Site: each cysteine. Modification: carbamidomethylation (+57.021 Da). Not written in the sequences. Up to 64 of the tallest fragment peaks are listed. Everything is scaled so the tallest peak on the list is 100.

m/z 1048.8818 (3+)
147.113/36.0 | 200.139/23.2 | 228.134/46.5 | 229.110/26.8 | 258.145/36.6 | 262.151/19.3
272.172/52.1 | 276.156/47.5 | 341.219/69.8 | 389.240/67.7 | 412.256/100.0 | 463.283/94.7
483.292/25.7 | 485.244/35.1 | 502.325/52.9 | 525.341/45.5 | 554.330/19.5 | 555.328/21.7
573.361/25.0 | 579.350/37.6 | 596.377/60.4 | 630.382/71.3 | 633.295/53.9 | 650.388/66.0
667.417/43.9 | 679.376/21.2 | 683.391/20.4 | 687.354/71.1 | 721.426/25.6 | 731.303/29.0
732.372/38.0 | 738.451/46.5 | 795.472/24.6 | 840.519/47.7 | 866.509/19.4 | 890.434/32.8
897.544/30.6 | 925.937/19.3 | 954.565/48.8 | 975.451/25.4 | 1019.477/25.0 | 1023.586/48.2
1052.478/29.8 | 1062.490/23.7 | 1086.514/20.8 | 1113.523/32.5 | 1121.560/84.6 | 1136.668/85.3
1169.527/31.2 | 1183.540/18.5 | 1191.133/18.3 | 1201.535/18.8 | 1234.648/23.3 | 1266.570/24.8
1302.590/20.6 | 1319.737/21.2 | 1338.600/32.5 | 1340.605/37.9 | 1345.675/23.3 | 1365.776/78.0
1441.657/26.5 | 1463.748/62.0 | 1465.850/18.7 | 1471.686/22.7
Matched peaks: 147.113 y1 +K, 276.156 y2 +E, 389.240 y3 +L, 502.325 y4 +L, 573.361 y5 +A, 630.382 y6 +G, 840.519 y8 +PL, 897.544 y9 +G, 954.565 y10 +G, 1121.560 y11 +S(+79.97), 1234.648 y12 +L, 1463.748 y14 +TQ, 228.134 b2 +NL, 341.219 b3 +L, 412.256 b4 +A, 525.341 b5 +L, 596.377 b6 +A, 667.417 b7 +A, 738.451 b8 +A, 795.472 b9 +G, 866.509 b10 +A, 258.145 y2-H2O, 1023.586 y11-H3PO4, 1136.668 y12-H3PO4, 1345.675 y13-NH3, 1365.776 y14-H3PO4, 683.391 y14-H3PO4^2+, 579.350 b6-NH3, 650.388 b7-NH3, 721.426 b8-NH3, 200.139 a2
Call: NLLALAAAGANSGGSNSLVTQLS(+79.97)GGPLGALLEK, 0.99
Calculated mass: 3143.6228 Da
Share of listed intensity explained: 60%
Bond coverage: 21 of 32
From protein: Enhancer of mRNA-decapping protein 4 (VCS, Q9LTT8)
Organism: Arabidopsis thaliana
Stretches of unproven order: N1-L2, N11-V19, T20-Q21, P26-L27

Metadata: Sample source (organism): Arabidopsis thaliana. Sample conditions: material: aerial parts; treatment: wind 4 m/s for 5 min; genotype: MKK1-TurboID transgenic. The peptides were measured on Orbitrap Fusion Lumos.